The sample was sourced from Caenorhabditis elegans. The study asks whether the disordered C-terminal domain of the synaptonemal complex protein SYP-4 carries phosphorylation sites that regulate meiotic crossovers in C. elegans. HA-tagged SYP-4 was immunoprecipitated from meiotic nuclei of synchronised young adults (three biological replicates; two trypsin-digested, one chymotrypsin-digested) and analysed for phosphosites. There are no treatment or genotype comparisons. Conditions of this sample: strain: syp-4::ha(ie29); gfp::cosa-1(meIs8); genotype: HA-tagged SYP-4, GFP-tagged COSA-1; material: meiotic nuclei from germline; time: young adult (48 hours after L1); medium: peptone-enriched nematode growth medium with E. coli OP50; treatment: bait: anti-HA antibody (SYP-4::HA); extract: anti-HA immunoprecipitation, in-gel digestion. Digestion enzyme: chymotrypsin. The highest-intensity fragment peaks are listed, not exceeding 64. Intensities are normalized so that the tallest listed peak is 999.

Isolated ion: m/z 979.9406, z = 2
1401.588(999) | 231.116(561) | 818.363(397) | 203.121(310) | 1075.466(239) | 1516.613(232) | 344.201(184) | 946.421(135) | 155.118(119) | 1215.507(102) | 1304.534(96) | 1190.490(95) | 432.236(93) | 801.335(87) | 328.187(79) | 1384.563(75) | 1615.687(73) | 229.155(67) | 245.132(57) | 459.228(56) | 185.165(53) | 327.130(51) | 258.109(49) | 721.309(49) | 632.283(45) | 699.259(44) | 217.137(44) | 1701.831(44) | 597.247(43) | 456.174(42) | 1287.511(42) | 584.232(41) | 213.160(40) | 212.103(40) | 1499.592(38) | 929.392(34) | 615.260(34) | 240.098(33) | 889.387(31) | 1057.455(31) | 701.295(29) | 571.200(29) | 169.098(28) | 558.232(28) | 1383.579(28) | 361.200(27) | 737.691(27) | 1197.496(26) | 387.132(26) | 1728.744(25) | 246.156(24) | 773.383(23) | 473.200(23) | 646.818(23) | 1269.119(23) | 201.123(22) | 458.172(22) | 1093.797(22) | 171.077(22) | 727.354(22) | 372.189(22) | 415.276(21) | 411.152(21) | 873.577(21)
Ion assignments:
361.20: y2
432.24: y3
721.31: y5
818.36: y6
946.42: y7
1075.47: y8
1190.49: y9
1304.53: y10
1401.59: y11
701.30: y11^2
1516.61: y12
1615.69: y13
231.12: b2
344.20: b3
801.34: y6-NH3
929.39: y7-NH3
1057.46: y8-H2O
1287.51: y10-NH3
1383.58: y11-H2O
1384.56: y11-NH3
1499.59: y12-NH3
203.12: a2
185.17: int. LV-CO
212.10: int. PN
213.16: int. LV
217.14: int. ML-CO
240.10: int. EQ-H2O
245.13: int. ML
258.11: int. EQ
327.13: int. DPN
328.19: int. LVD
387.13: int. PC(cam)E
456.17: int. PNDE
458.17: int. PC(cam)EA
459.23: int. MLVD
584.23: int. PNDEQ
Proposed peptides:
* VMLVDPNDEQPC(cam)EARW 0.99
PTMs: carbamidomethylation on C12 | Share of listed intensity explained: 82% | Bond coverage: 12 of 15 | Protein: Large ribosomal subunit protein uL24m (mrpl-24, P91353) | Location: 178-193 | Protein's organism: Caenorhabditis elegans | Residues the ladder does not order: V1-M2, C12-E13, R15-W16